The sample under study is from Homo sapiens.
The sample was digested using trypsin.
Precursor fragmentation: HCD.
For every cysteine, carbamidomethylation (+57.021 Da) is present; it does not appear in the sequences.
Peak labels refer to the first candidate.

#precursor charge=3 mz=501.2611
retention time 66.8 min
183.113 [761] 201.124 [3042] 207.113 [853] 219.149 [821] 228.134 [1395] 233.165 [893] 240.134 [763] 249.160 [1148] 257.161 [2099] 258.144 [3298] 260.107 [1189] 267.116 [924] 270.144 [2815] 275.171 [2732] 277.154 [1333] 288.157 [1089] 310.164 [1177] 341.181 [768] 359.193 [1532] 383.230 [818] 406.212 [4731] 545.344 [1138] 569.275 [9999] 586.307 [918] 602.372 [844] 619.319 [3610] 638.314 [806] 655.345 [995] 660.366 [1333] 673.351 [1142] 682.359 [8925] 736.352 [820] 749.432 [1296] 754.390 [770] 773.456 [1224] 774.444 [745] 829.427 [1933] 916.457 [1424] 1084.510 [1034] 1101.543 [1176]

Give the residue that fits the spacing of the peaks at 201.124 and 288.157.
The difference is 87.033, which corresponds to serine (S), residue mass 87.032.

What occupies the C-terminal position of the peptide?
That is lysine (K).

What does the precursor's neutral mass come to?
1500.761 Da, which is the difference m/z − 1.00728 multiplied by 3.

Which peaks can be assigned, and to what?
b2-H2O = 183.113, b2 = 201.124, internal LY-CO = 249.160, y2-H2O = 257.161, y2-NH3 = 258.144, internal MQ = 260.107, b3-H2O = 270.144, y2 = 275.171, internal LY = 277.154, b3 = 288.157, internal SSIA = 359.193, b4-H2O = 383.230, y3 = 406.212, y4 = 569.275, b7-H2O = 655.345, b7 = 673.351, y5 = 682.359, y6 = 829.427, y7 = 916.457, y9-NH3 = 1084.510, y9 = 1101.543

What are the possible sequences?
ISSIANSFLYMQK
Confidence: 99%

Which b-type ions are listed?
b2, b3 and b7.

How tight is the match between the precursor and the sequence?
The calculated m/z equals 501.2622; accordingly, the error equals -2.1 ppm.